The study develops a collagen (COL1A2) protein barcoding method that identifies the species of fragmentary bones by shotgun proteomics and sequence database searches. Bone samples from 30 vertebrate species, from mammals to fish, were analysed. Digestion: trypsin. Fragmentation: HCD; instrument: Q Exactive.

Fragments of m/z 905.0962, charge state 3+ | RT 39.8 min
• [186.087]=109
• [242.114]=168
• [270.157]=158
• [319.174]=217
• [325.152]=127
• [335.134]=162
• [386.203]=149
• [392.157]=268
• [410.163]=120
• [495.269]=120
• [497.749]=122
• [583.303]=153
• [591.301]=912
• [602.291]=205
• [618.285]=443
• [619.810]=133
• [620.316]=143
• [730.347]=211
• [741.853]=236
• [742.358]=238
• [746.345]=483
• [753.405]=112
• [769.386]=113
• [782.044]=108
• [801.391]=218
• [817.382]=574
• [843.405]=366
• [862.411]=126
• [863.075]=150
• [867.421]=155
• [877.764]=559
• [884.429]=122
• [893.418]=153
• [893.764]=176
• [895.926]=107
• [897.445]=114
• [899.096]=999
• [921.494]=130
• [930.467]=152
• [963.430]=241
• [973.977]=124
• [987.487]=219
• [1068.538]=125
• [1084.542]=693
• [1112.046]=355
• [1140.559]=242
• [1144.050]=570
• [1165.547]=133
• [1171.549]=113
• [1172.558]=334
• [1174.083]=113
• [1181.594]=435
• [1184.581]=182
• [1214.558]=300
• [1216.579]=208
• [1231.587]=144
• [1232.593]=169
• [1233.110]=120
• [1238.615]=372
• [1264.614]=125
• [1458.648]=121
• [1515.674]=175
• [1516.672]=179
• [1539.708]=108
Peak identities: 186.09 is b2 | 242.11 is internal GPS | 319.17 is y3 | 591.30 is y13++ | 618.29 is y6 | 619.81 is y14++ | 620.32 is y14++ 13C | 741.85 is y16++ | 742.36 is y16++ 13C | 746.35 is y8 | 817.38 is y9 | 843.41 is y28+++ | 862.41 is y29+++ | 867.42 is y19++ | 895.93 is y20++ | 899.10 is prec-H2O+++ | 930.47 is y10 | 963.43 is b11-NH3 | 973.98 is y21++ | 987.49 is y11 | 1084.54 is y12 | 1181.59 is y13 | 1214.56 is b14-NH3 | 1231.59 is b14 | 1232.59 is b14 13C | 1238.62 is y14 | 1264.61 is y28++ | 1458.65 is b16-NH3 | 1515.67 is b17-NH3 | 1516.67 is b17-NH3 13C
Match: QGPGGPSGERGPPGP[+15.9949]MGPPGLAGAP[+15.9949]GESGR (prob. 50%); or QGPGGPSGERGPPGPM[+15.9949]GPPGLAGAP[+15.9949]GESGR (prob. 25%)
Positional isomers that this scan does not fully resolve.
Observed mass: 2712.267 Da